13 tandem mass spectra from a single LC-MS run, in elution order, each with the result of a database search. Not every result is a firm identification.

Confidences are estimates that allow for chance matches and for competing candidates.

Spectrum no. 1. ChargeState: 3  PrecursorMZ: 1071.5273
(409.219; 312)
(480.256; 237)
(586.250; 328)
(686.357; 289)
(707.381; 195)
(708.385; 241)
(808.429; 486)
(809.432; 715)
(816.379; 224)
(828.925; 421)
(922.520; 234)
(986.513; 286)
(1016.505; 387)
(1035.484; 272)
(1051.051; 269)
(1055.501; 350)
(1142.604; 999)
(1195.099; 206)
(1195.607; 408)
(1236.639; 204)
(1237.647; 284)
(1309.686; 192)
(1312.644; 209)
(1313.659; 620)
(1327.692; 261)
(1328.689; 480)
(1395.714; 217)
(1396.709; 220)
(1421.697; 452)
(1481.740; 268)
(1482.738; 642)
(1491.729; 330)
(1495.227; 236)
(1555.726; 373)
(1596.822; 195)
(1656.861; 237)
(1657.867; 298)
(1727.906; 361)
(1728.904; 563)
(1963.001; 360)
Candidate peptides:
1) SAAPTSETLKGVGATGDIDQSAVDQLLSEFGF isolated at M+1 (probable)
Intensity explained: 40%
Annotation:
(409.219; 312) <unknown>
(480.256; 237) <unknown>
(586.250; 328) <y5>
(686.357; 289) <b15^2>
(707.381; 195) <unknown>
(708.385; 241) <unknown>
(808.429; 486) <unknown>
(809.432; 715) <unknown>
(816.379; 224) <unknown>
(828.925; 421) <b18^2>
(922.520; 234) <unknown>
(986.513; 286) <b10>
(1016.505; 387) <unknown>
(1035.484; 272) <unknown>
(1051.051; 269) <unknown>
(1055.501; 350) <y9>
(1142.604; 999) <b12>
(1195.099; 206) <unknown>
(1195.607; 408) <unknown>
(1236.639; 204) <unknown>
(1237.647; 284) <unknown>
(1309.686; 192) <unknown>
(1312.644; 209) <y12>
(1313.659; 620) <b27^2>
(1327.692; 261) <unknown>
(1328.689; 480) <unknown>
(1395.714; 217) <unknown>
(1396.709; 220) <unknown>
(1421.697; 452) <b29^2>
(1481.740; 268) <unknown>
(1482.738; 642) <y29-18^2>
(1491.729; 330) <y29^2>
(1495.227; 236) <b30^2>
(1555.726; 373) <y14>
(1596.822; 195) <unknown>
(1656.861; 237) <unknown>
(1657.867; 298) <unknown>
(1727.906; 361) <unknown>
(1728.904; 563) <unknown>
(1963.001; 360) <unknown>

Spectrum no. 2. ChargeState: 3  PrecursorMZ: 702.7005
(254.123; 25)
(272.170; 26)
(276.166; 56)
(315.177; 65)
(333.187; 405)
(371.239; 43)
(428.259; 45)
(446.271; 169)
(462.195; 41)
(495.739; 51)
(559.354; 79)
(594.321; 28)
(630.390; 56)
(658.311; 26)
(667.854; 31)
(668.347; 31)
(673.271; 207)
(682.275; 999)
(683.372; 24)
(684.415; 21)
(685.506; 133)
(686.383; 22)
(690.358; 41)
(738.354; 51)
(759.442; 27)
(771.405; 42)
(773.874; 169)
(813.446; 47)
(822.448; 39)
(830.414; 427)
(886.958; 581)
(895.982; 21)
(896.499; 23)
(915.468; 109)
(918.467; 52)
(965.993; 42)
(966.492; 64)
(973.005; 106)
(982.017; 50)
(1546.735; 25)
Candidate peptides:
1) AAGDFPVLFIDEAEAILGTR isolated at M+1 (confident)
Intensity explained: 31%
Annotation:
(254.123; 25) <unknown>
(272.170; 26) <unknown>
(276.166; 56) <y2>
(315.177; 65) <y3-18>
(333.187; 405) <y3>
(371.239; 43) <unknown>
(428.259; 45) <y4-18>
(446.271; 169) <y4>
(462.195; 41) <b5>
(495.739; 51) <unknown>
(559.354; 79) <y5>
(594.321; 28) <y11^2>
(630.390; 56) <y6>
(658.311; 26) <b7>
(667.854; 31) <y12^2>
(668.347; 31) <unknown>
(673.271; 207) <unknown>
(682.275; 999) <unknown>
(683.372; 24) <unknown>
(684.415; 21) <unknown>
(685.506; 133) <unknown>
(686.383; 22) <unknown>
(690.358; 41) <unknown>
(738.354; 51) <unknown>
(759.442; 27) <y7>
(771.405; 42) <b8>
(773.874; 169) <unknown>
(813.446; 47) <y8-17>
(822.448; 39) <y15^2>
(830.414; 427) <unknown>
(886.958; 581) <unknown>
(895.982; 21) <y16^2>
(896.499; 23) <unknown>
(915.468; 109) <unknown>
(918.467; 52) <b9>
(965.993; 42) <unknown>
(966.492; 64) <unknown>
(973.005; 106) <y18-18^2>
(982.017; 50) <y18^2>
(1546.735; 25) <b15>

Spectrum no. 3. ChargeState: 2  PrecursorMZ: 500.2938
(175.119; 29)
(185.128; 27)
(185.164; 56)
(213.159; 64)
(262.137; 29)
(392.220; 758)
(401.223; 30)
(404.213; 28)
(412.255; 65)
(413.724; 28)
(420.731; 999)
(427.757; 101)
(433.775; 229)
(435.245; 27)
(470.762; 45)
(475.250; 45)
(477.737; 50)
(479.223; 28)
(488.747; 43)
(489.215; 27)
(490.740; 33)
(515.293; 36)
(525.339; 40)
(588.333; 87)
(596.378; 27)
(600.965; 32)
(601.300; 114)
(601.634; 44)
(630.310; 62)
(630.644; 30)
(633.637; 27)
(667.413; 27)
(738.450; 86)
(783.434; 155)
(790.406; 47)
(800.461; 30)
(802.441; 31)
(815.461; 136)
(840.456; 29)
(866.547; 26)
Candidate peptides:
1) IAGGIIAAAKD (confident)
Intensity explained: 22%
Annotation:
(175.119; 29) <unknown>
(185.128; 27) <b2>
(185.164; 56) <unknown>
(213.159; 64) <unknown>
(262.137; 29) <y2>
(392.220; 758) <unknown>
(401.223; 30) <unknown>
(404.213; 28) <y4>
(412.255; 65) <b5>
(413.724; 28) <unknown>
(420.731; 999) <unknown>
(427.757; 101) <unknown>
(433.775; 229) <b10^2>
(435.245; 27) <unknown>
(470.762; 45) <unknown>
(475.250; 45) <y5>
(477.737; 50) <unknown>
(479.223; 28) <unknown>
(488.747; 43) <unknown>
(489.215; 27) <unknown>
(490.740; 33) <unknown>
(515.293; 36) <unknown>
(525.339; 40) <b6>
(588.333; 87) <y6>
(596.378; 27) <b7>
(600.965; 32) <unknown>
(601.300; 114) <unknown>
(601.634; 44) <unknown>
(630.310; 62) <unknown>
(630.644; 30) <unknown>
(633.637; 27) <unknown>
(667.413; 27) <b8>
(738.450; 86) <b9>
(783.434; 155) <unknown>
(790.406; 47) <unknown>
(800.461; 30) <unknown>
(802.441; 31) <unknown>
(815.461; 136) <y9>
(840.456; 29) <unknown>
(866.547; 26) <b10>

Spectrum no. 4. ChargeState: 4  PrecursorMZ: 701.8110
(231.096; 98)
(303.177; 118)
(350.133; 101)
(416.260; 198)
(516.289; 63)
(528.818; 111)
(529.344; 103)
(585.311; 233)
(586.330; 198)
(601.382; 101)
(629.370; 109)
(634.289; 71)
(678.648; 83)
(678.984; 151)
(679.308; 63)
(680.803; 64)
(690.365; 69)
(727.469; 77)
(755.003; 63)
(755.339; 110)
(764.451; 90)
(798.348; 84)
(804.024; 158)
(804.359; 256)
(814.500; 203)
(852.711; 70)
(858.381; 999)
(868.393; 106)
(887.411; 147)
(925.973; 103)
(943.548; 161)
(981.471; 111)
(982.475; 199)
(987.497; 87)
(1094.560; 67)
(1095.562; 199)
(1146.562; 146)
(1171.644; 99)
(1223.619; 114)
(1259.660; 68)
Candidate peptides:
1) TEYFDNPYDFYQEHTHADIQAAK isolated at M+1 (possible)
Annotation:
(231.096; 98) <b2>
(303.177; 118) <unknown>
(350.133; 101) <unknown>
(416.260; 198) <unknown>
(516.289; 63) <unknown>
(528.818; 111) <unknown>
(529.344; 103) <unknown>
(585.311; 233) <unknown>
(586.330; 198) <unknown>
(601.382; 101) <unknown>
(629.370; 109) <unknown>
(634.289; 71) <unknown>
(678.648; 83) <y17^3>
(678.984; 151) <y17^3+i>
(679.308; 63) <unknown>
(680.803; 64) <unknown>
(690.365; 69) <unknown>
(727.469; 77) <unknown>
(755.003; 63) <y19^3>
(755.339; 110) <y19^3+i>
(764.451; 90) <unknown>
(798.348; 84) <unknown>
(804.024; 158) <y20^3>
(804.359; 256) <y20^3+i>
(814.500; 203) <unknown>
(852.711; 70) <unknown>
(858.381; 999) <y21^3>
(868.393; 106) <unknown>
(887.411; 147) <y15^2>
(925.973; 103) <unknown>
(943.548; 161) <unknown>
(981.471; 111) <unknown>
(982.475; 199) <unknown>
(987.497; 87) <unknown>
(1094.560; 67) <unknown>
(1095.562; 199) <unknown>
(1146.562; 146) <unknown>
(1171.644; 99) <unknown>
(1223.619; 114) <unknown>
(1259.660; 68) <unknown>

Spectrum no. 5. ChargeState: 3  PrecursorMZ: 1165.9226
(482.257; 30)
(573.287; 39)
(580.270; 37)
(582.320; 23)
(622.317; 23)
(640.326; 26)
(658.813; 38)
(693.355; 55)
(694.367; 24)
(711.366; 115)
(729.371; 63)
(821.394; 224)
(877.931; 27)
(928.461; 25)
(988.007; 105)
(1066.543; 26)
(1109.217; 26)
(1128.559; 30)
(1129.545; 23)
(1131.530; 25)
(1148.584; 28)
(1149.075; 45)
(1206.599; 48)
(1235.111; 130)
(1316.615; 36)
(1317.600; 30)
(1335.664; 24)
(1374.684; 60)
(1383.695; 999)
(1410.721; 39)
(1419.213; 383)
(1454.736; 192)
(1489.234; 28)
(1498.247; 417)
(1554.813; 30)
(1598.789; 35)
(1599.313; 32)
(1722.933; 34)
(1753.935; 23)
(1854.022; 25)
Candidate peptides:
1) GLESISAAPSLGGVESLATLPIDTSHGSVSQDDRK isolated at M+1 (probable)
Intensity explained: 78%
Annotation:
(482.257; 30) <b5-18>
(573.287; 39) <unknown>
(580.270; 37) <unknown>
(582.320; 23) <unknown>
(622.317; 23) <unknown>
(640.326; 26) <b7-18>
(658.813; 38) <y12^2>
(693.355; 55) <unknown>
(694.367; 24) <unknown>
(711.366; 115) <b8-18>
(729.371; 63) <b8>
(821.394; 224) <y15^2>
(877.931; 27) <y16^2>
(928.461; 25) <y17^2>
(988.007; 105) <unknown>
(1066.543; 26) <unknown>
(1109.217; 26) <unknown>
(1128.559; 30) <unknown>
(1129.545; 23) <unknown>
(1131.530; 25) <unknown>
(1148.584; 28) <unknown>
(1149.075; 45) <unknown>
(1206.599; 48) <y23^2>
(1235.111; 130) <y24^2>
(1316.615; 36) <y12>
(1317.600; 30) <unknown>
(1335.664; 24) <unknown>
(1374.684; 60) <y27-18^2>
(1383.695; 999) <y27^2>
(1410.721; 39) <unknown>
(1419.213; 383) <y28^2>
(1454.736; 192) <y29^2>
(1489.234; 28) <y30-18^2>
(1498.247; 417) <y30^2>
(1554.813; 30) <unknown>
(1598.789; 35) <unknown>
(1599.313; 32) <unknown>
(1722.933; 34) <unknown>
(1753.935; 23) <unknown>
(1854.022; 25) <unknown>

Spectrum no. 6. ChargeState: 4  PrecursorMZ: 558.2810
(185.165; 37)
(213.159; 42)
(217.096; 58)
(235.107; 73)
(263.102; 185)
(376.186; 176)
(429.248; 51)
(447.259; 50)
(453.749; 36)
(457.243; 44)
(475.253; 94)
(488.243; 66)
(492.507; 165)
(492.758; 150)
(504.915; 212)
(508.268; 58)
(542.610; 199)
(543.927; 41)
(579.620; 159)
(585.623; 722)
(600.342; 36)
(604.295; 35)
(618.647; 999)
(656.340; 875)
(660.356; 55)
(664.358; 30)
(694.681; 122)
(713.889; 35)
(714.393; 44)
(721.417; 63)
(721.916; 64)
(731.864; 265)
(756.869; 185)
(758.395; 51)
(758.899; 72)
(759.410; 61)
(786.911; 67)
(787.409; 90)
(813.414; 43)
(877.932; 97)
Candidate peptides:
1) FDIVEIPEEFKEEASKYR isolated at M+1 (probable)
Intensity explained: 76%
Annotation:
(185.165; 37) <internal IV-28>
(213.159; 42) <internal IV>
(217.096; 58) <unknown>
(235.107; 73) <a2>
(263.102; 185) <b2>
(376.186; 176) <b3>
(429.248; 51) <unknown>
(447.259; 50) <a4>
(453.749; 36) <unknown>
(457.243; 44) <b4-18>
(475.253; 94) <b4>
(488.243; 66) <unknown>
(492.507; 165) <y16^4>
(492.758; 150) <y16^4+i>
(504.915; 212) <y12^3>
(508.268; 58) <unknown>
(542.610; 199) <y13^3>
(543.927; 41) <unknown>
(579.620; 159) <unknown>
(585.623; 722) <y14^3>
(600.342; 36) <unknown>
(604.295; 35) <b5>
(618.647; 999) <y15^3>
(656.340; 875) <y16^3>
(660.356; 55) <unknown>
(664.358; 30) <unknown>
(694.681; 122) <y17^3>
(713.889; 35) <unknown>
(714.393; 44) <unknown>
(721.417; 63) <unknown>
(721.916; 64) <unknown>
(731.864; 265) <unknown>
(756.869; 185) <y12^2>
(758.395; 51) <unknown>
(758.899; 72) <unknown>
(759.410; 61) <unknown>
(786.911; 67) <unknown>
(787.409; 90) <unknown>
(813.414; 43) <y13^2>
(877.932; 97) <y14^2>

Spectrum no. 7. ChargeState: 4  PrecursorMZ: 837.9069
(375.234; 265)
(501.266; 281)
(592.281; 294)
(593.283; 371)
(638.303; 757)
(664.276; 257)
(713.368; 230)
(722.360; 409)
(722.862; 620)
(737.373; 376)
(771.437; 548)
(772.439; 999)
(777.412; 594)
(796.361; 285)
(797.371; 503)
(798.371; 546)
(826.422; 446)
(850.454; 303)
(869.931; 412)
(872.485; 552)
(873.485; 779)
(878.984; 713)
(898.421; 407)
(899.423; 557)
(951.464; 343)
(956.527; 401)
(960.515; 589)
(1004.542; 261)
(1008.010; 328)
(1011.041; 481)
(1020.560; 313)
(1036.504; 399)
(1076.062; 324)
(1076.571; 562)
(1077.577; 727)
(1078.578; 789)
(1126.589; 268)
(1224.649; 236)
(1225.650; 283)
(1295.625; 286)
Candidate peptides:
1) SEKGSM(+15.99)GFDAATETYVDMIQAGIIDPTKVTR isolated at M+1 (possible)
Annotation:
(375.234; 265) <y3>
(501.266; 281) <unknown>
(592.281; 294) <unknown>
(593.283; 371) <unknown>
(638.303; 757) <unknown>
(664.276; 257) <b13^2>
(713.368; 230) <unknown>
(722.360; 409) <unknown>
(722.862; 620) <unknown>
(737.373; 376) <unknown>
(771.437; 548) <unknown>
(772.439; 999) <unknown>
(777.412; 594) <unknown>
(796.361; 285) <unknown>
(797.371; 503) <unknown>
(798.371; 546) <unknown>
(826.422; 446) <unknown>
(850.454; 303) <unknown>
(869.931; 412) <unknown>
(872.485; 552) <unknown>
(873.485; 779) <unknown>
(878.984; 713) <y16^2>
(898.421; 407) <unknown>
(899.423; 557) <unknown>
(951.464; 343) <unknown>
(956.527; 401) <unknown>
(960.515; 589) <y17^2>
(1004.542; 261) <unknown>
(1008.010; 328) <unknown>
(1011.041; 481) <y18^2>
(1020.560; 313) <unknown>
(1036.504; 399) <unknown>
(1076.062; 324) <unknown>
(1076.571; 562) <unknown>
(1077.577; 727) <unknown>
(1078.578; 789) <unknown>
(1126.589; 268) <unknown>
(1224.649; 236) <unknown>
(1225.650; 283) <unknown>
(1295.625; 286) <unknown>

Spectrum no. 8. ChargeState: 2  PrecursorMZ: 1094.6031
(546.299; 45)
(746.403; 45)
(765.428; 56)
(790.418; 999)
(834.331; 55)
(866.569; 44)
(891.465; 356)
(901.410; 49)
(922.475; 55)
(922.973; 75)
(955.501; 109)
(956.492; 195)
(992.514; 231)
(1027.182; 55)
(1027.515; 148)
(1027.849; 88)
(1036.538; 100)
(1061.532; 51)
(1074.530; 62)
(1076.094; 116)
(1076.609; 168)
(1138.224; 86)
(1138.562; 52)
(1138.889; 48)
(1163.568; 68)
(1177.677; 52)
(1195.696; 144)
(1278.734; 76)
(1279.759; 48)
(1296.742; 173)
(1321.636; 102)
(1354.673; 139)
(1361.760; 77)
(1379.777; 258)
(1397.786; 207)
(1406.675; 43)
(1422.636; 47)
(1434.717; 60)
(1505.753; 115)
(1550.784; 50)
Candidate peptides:
1) LVIVGTVALDDVTTPFGTVNR isolated at M+1 (probable)
Intensity explained: 60%
Annotation:
(546.299; 45) <y5>
(746.403; 45) <unknown>
(765.428; 56) <unknown>
(790.418; 999) <y7>
(834.331; 55) <unknown>
(866.569; 44) <b9>
(891.465; 356) <y8>
(901.410; 49) <unknown>
(922.475; 55) <y18-18^2>
(922.973; 75) <y18-17^2>
(955.501; 109) <unknown>
(956.492; 195) <unknown>
(992.514; 231) <y9>
(1027.182; 55) <unknown>
(1027.515; 148) <unknown>
(1027.849; 88) <unknown>
(1036.538; 100) <unknown>
(1061.532; 51) <unknown>
(1074.530; 62) <unknown>
(1076.094; 116) <unknown>
(1076.609; 168) <unknown>
(1138.224; 86) <unknown>
(1138.562; 52) <unknown>
(1138.889; 48) <unknown>
(1163.568; 68) <unknown>
(1177.677; 52) <b12-18>
(1195.696; 144) <b12>
(1278.734; 76) <b13-18>
(1279.759; 48) <unknown>
(1296.742; 173) <b13>
(1321.636; 102) <y12>
(1354.673; 139) <unknown>
(1361.760; 77) <unknown>
(1379.777; 258) <b14-18>
(1397.786; 207) <b14>
(1406.675; 43) <unknown>
(1422.636; 47) <unknown>
(1434.717; 60) <y13>
(1505.753; 115) <y14>
(1550.784; 50) <unknown>

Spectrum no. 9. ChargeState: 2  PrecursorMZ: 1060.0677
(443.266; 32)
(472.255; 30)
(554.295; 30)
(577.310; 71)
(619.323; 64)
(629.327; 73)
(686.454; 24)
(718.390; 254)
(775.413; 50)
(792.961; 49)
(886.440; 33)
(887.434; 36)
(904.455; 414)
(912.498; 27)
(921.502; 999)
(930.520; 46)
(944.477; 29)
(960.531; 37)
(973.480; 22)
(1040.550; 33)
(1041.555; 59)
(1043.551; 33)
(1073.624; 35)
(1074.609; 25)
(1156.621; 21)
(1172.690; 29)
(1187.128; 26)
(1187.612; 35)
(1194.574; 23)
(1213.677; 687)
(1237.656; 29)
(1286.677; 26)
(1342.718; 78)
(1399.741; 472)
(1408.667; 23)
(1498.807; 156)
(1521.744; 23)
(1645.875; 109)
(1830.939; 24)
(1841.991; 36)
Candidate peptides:
1) FQPVFVGEPSVEDTIAILR isolated at M+2 (probable)
Intensity explained: 84%
Annotation:
(443.266; 32) <internal PVFV>
(472.255; 30) <b4>
(554.295; 30) <unknown>
(577.310; 71) <unknown>
(619.323; 64) <b5>
(629.327; 73) <internal PVFVGE>
(686.454; 24) <y6>
(718.390; 254) <b6>
(775.413; 50) <b7>
(792.961; 49) <unknown>
(886.440; 33) <b8-18>
(887.434; 36) <b8-17>
(904.455; 414) <b8>
(912.498; 27) <unknown>
(921.502; 999) <y17^2>
(930.520; 46) <y8>
(944.477; 29) <unknown>
(960.531; 37) <unknown>
(973.480; 22) <unknown>
(1040.550; 33) <unknown>
(1041.555; 59) <unknown>
(1043.551; 33) <unknown>
(1073.624; 35) <unknown>
(1074.609; 25) <unknown>
(1156.621; 21) <unknown>
(1172.690; 29) <unknown>
(1187.128; 26) <unknown>
(1187.612; 35) <b11>
(1194.574; 23) <unknown>
(1213.677; 687) <y11>
(1237.656; 29) <unknown>
(1286.677; 26) <unknown>
(1342.718; 78) <y12>
(1399.741; 472) <y13>
(1408.667; 23) <unknown>
(1498.807; 156) <y14>
(1521.744; 23) <unknown>
(1645.875; 109) <y15>
(1830.939; 24) <unknown>
(1841.991; 36) <y17>

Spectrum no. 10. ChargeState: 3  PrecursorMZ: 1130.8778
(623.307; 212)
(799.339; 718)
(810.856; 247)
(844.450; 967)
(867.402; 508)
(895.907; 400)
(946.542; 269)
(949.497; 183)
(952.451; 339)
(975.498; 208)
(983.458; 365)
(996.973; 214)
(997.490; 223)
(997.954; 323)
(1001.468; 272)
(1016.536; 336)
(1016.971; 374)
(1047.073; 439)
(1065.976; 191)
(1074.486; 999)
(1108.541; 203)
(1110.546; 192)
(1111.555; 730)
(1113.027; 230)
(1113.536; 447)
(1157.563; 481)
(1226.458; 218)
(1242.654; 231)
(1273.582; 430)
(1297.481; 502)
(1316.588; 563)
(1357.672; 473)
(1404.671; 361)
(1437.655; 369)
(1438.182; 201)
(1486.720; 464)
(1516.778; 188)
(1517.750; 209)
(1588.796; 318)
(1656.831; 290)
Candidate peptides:
1) AGGDGAEEEHSDAAPLLLGIEDLPGMGGNVADALK isolated at M+1 (probable)
Intensity explained: 53%
Annotation:
(623.307; 212) <unknown>
(799.339; 718) <unknown>
(810.856; 247) <b17^2>
(844.450; 967) <y9>
(867.402; 508) <b18^2>
(895.907; 400) <b19^2>
(946.542; 269) <unknown>
(949.497; 183) <unknown>
(952.451; 339) <b20^2>
(975.498; 208) <y10>
(983.458; 365) <unknown>
(996.973; 214) <unknown>
(997.490; 223) <unknown>
(997.954; 323) <unknown>
(1001.468; 272) <unknown>
(1016.536; 336) <unknown>
(1016.971; 374) <b21^2>
(1047.073; 439) <y21^2>
(1065.976; 191) <unknown>
(1074.486; 999) <b22^2>
(1108.541; 203) <unknown>
(1110.546; 192) <unknown>
(1111.555; 730) <y12-18>
(1113.027; 230) <unknown>
(1113.536; 447) <unknown>
(1157.563; 481) <unknown>
(1226.458; 218) <b13>
(1242.654; 231) <y13>
(1273.582; 430) <b26^2>
(1297.481; 502) <b14>
(1316.588; 563) <unknown>
(1357.672; 473) <y14>
(1404.671; 361) <unknown>
(1437.655; 369) <unknown>
(1438.182; 201) <unknown>
(1486.720; 464) <y15>
(1516.778; 188) <unknown>
(1517.750; 209) <unknown>
(1588.796; 318) <unknown>
(1656.831; 290) <y17>

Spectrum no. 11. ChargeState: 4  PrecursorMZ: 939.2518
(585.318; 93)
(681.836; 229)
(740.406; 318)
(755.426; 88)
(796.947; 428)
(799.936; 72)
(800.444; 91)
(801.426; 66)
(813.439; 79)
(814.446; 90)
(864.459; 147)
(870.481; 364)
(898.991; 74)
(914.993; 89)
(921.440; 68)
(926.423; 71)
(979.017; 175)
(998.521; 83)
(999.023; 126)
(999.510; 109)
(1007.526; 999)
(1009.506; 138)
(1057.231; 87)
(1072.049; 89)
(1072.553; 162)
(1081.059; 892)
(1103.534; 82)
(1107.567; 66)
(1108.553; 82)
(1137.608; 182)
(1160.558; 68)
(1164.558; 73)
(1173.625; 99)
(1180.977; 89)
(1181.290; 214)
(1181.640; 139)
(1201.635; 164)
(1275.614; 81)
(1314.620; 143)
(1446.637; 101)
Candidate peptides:
1) IVTDGVVEKPDVVGAIFGQTEGLLGEELDLRDLQK isolated at M+1 (probable)
Intensity explained: 72%
Annotation:
(585.318; 93) <b6>
(681.836; 229) <unknown>
(740.406; 318) <b15^2>
(755.426; 88) <y6-17>
(796.947; 428) <b16^2>
(799.936; 72) <y14^2>
(800.444; 91) <y14^2+i>
(801.426; 66) <y22^3>
(813.439; 79) <b8>
(814.446; 90) <b8+i>
(864.459; 147) <y15^2>
(870.481; 364) <b17^2>
(898.991; 74) <b18^2>
(914.993; 89) <y16^2>
(921.440; 68) <unknown>
(926.423; 71) <unknown>
(979.017; 175) <y17^2>
(998.521; 83) <y18-18^2>
(999.023; 126) <y18-17^2>
(999.510; 109) <unknown>
(1007.526; 999) <y18^2>
(1009.506; 138) <unknown>
(1057.231; 87) <unknown>
(1072.049; 89) <y19-18^2>
(1072.553; 162) <y19-17^2>
(1081.059; 892) <y19^2>
(1103.534; 82) <unknown>
(1107.567; 66) <unknown>
(1108.553; 82) <unknown>
(1137.608; 182) <y20^2>
(1160.558; 68) <unknown>
(1164.558; 73) <unknown>
(1173.625; 99) <unknown>
(1180.977; 89) <unknown>
(1181.290; 214) <unknown>
(1181.640; 139) <unknown>
(1201.635; 164) <y22^2>
(1275.614; 81) <unknown>
(1314.620; 143) <unknown>
(1446.637; 101) <unknown>

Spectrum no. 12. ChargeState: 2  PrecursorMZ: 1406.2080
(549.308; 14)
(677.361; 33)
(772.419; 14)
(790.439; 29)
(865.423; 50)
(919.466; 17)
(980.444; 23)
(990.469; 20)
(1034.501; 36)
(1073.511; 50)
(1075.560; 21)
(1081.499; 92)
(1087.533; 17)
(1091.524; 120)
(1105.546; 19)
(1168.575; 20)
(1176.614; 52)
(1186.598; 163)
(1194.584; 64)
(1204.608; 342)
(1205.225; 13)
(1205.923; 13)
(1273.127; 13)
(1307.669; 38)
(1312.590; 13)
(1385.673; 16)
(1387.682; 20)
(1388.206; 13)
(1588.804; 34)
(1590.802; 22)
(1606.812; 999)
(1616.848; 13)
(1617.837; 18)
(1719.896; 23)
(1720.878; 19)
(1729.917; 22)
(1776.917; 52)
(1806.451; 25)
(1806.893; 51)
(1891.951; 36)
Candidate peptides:
1) LTAYELVEDGIPTTLITDGMGASLMAK isolated at M+1 (probable)
Intensity explained: 87%
Annotation:
(549.308; 14) <y5>
(677.361; 33) <y7>
(772.419; 14) <b7-18>
(790.439; 29) <b7>
(865.423; 50) <y9>
(919.466; 17) <b8>
(980.444; 23) <y10>
(990.469; 20) <unknown>
(1034.501; 36) <b9>
(1073.511; 50) <b10-18>
(1075.560; 21) <unknown>
(1081.499; 92) <y11>
(1087.533; 17) <unknown>
(1091.524; 120) <b10>
(1105.546; 19) <unknown>
(1168.575; 20) <unknown>
(1176.614; 52) <a11>
(1186.598; 163) <b11-18>
(1194.584; 64) <y12>
(1204.608; 342) <b11>
(1205.225; 13) <unknown>
(1205.923; 13) <unknown>
(1273.127; 13) <unknown>
(1307.669; 38) <y13>
(1312.590; 13) <unknown>
(1385.673; 16) <unknown>
(1387.682; 20) <unknown>
(1388.206; 13) <unknown>
(1588.804; 34) <y16-18>
(1590.802; 22) <unknown>
(1606.812; 999) <y16>
(1616.848; 13) <b15>
(1617.837; 18) <unknown>
(1719.896; 23) <y17>
(1720.878; 19) <unknown>
(1729.917; 22) <b16>
(1776.917; 52) <y18>
(1806.451; 25) <unknown>
(1806.893; 51) <unknown>
(1891.951; 36) <y19>

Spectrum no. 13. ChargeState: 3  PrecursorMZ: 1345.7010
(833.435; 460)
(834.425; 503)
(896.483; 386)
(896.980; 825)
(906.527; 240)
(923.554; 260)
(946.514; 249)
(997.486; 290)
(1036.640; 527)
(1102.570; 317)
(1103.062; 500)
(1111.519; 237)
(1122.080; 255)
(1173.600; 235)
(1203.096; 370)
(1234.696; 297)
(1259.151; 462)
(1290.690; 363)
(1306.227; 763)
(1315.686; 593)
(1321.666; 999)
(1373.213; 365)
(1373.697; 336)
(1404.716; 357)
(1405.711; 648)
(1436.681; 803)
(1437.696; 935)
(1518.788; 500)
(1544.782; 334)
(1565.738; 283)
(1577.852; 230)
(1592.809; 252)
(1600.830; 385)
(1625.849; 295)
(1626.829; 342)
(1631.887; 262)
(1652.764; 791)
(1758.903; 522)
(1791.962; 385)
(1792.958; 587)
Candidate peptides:
1) KAIENVEGPIRDAVEGLPAEDQ(+0.98)ALIDETLISLDGSLNK isolated at M+1 (likely)
2) KAIENVEGPIRDAVEGLPAEDQALIDETLISLDGSLN(+0.98)K isolated at M+1 (unlikely)
Annotation for the first candidate:
(833.435; 460) <y8>
(834.425; 503) <unknown>
(896.483; 386) <b17^2>
(896.980; 825) <b17^2+i>
(906.527; 240) <unknown>
(923.554; 260) <unknown>
(946.514; 249) <y9>
(997.486; 290) <unknown>
(1036.640; 527) <unknown>
(1102.570; 317) <b21^2>
(1103.062; 500) <unknown>
(1111.519; 237) <unknown>
(1122.080; 255) <y21^2>
(1173.600; 235) <unknown>
(1203.096; 370) <unknown>
(1234.696; 297) <unknown>
(1259.151; 462) <b24^2>
(1290.690; 363) <unknown>
(1306.227; 763) <unknown>
(1315.686; 593) <b25^2>
(1321.666; 999) <unknown>
(1373.213; 365) <b26^2>
(1373.697; 336) <unknown>
(1404.716; 357) <y13>
(1405.711; 648) <y27-17^2>
(1436.681; 803) <unknown>
(1437.696; 935) <b27^2>
(1518.788; 500) <unknown>
(1544.782; 334) <b29^2>
(1565.738; 283) <unknown>
(1577.852; 230) <unknown>
(1592.809; 252) <b30-17^2>
(1600.830; 385) <unknown>
(1625.849; 295) <y31^2>
(1626.829; 342) <unknown>
(1631.887; 262) <unknown>
(1652.764; 791) <unknown>
(1758.903; 522) <b33^2>
(1791.962; 385) <b17>
(1792.958; 587) <b17+i>

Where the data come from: The proteins had been digested by trypsin. Spectra from LTQ Orbitrap Velos, fragmentation method CID.